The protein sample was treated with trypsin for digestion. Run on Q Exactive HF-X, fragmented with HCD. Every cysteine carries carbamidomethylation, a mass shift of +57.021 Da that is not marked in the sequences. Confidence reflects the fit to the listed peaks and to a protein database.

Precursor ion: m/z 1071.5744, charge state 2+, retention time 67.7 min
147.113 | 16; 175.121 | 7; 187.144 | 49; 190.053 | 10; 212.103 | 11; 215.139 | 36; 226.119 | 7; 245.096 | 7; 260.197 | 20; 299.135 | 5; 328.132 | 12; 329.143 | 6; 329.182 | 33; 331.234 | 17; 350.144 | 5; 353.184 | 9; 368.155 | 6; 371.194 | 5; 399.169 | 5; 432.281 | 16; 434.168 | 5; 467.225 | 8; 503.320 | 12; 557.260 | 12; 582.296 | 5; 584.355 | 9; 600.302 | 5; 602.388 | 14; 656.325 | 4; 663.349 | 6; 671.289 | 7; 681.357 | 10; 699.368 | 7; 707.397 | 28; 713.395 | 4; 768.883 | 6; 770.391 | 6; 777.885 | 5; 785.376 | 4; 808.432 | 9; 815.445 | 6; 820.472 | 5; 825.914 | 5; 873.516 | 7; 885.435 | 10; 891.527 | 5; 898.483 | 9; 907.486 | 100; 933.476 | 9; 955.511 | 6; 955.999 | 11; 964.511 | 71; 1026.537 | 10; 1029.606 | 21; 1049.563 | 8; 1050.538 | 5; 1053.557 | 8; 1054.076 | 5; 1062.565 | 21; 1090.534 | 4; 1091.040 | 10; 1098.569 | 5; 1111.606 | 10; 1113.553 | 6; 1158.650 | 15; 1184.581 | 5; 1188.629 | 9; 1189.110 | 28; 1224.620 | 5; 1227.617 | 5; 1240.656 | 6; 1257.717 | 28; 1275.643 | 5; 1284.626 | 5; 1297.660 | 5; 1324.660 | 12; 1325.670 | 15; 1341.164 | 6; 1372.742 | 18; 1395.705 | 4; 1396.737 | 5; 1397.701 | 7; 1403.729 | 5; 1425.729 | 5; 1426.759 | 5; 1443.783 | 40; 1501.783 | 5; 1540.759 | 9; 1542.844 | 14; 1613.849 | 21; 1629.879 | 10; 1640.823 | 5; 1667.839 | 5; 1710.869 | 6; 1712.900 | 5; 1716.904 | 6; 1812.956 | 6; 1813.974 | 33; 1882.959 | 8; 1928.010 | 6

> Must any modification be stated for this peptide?
No modifications to list.

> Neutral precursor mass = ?
Neutral mass: 2141.134 Da; formula: (m/z − 1.00728) × 2.

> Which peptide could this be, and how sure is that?
  TINPSSVADVEGVRDVATALK (99%)

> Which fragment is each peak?
147.113: y1 +K
260.197: y2 +L
331.234: y3 +A
432.281: y4 +T
503.320: y5 +A
602.388: y6 +V
873.516: y8 +RD
1029.606: y10 +GV
1158.650: y11 +E
1257.717: y12 +V
1372.742: y13 +D
1443.783: y14 +A
1542.844: y15 +V
1629.879: y16 +S
815.445: y16(2+)
1716.904: y17 +S
1813.974: y18 +P
907.486: y18(2+)
1928.010: y19 +N
964.511: y19(2+)
215.139: b2 +TI
329.182: b3 +N
600.302: b6 +PSS
699.368: b7 +V
885.435: b9 +AD
1113.553: b11 +VE
1425.729: b14 +GVR
1540.759: b15 +D
1710.869: b17 +VA
1882.959: b19 +TA
1426.759: y14-17
713.395: y14-18(2+)
898.483: y18-18(2+)
955.511: y19-18(2+)
955.999: y19-17(2+)
681.357: b7-18
933.476: b19-17(2+)
187.144: a2
1062.565: p-18(2+)
212.103: int. NP
299.135: int. NPS
371.194: int. PSSV
557.260: int. PSSVAD